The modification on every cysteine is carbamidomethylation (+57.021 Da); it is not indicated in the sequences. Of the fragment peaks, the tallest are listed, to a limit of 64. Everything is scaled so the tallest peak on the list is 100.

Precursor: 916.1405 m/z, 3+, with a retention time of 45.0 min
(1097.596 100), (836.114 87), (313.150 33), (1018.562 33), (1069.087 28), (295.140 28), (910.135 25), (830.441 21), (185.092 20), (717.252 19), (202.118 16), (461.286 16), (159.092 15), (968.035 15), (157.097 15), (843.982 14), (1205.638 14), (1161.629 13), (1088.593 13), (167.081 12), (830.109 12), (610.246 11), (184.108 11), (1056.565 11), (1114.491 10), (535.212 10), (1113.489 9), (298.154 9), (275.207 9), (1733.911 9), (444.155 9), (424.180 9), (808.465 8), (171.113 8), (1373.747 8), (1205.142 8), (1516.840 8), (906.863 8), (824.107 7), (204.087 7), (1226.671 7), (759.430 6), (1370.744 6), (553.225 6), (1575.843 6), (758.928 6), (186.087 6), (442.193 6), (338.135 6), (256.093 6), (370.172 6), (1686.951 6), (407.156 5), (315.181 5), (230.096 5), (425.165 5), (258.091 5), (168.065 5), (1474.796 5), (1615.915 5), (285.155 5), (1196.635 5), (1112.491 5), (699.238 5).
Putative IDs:
  (-17.03)-QEPSQGTTTFAVTSILRVAAEDWKK | 90%
Elemental formula: C122H192N32O40; Bond coverage: 12 of 24; Measured neutral mass: 2745.400 Da
Peak labels: 275.207 y2 +KK, 461.286 y3 +W, 1516.840 y13, 758.928 y13(2+), 1615.915 y14 +V, 808.465 y14(2+), 1686.951 y15 +A, 843.982 y15(2+), 968.035 y17(2+) +TF, 1018.562 y18(2+) +T, 1069.087 y19(2+) +T, 1097.596 y20(2+) +G, 1161.629 y21(2+) +Q, 1205.142 y22(2+) +S, 836.114 y23(3+) +P, 338.135 b3 +(-17.03)-QEP, 425.165 b4 +S, 553.225 b5 +Q, 610.246 b6 +G, 1088.593 y20-H2O(2+), 1196.635 y22-NH3(2+), 407.156 b4-H2O, 535.212 b5-H2O, 1113.489 b11-H2O, 910.135 parent-H2O(3+), 157.097 internal-PS-CO, 167.081 internal-PS-H2O, 171.113 internal-AV, 185.092 internal-PS, 186.087 internal-QG, 295.140 internal-PSQ-H2O, 313.150 internal-PSQ, 315.181 internal-WK, 370.172 internal-PSQG, 442.193 internal-EPSQ, 159.092 imm(W), 759.430 y13(2+) iso1, 1114.491 b11-H2O iso1, 1205.638 y22(2+) iso1

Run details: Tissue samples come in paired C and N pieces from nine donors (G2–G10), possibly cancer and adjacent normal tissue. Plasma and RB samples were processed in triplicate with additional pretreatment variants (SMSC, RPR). Sample conditions: material: plasma. Peptides were generated by digestion with trypsin. Fragmentation | HCD.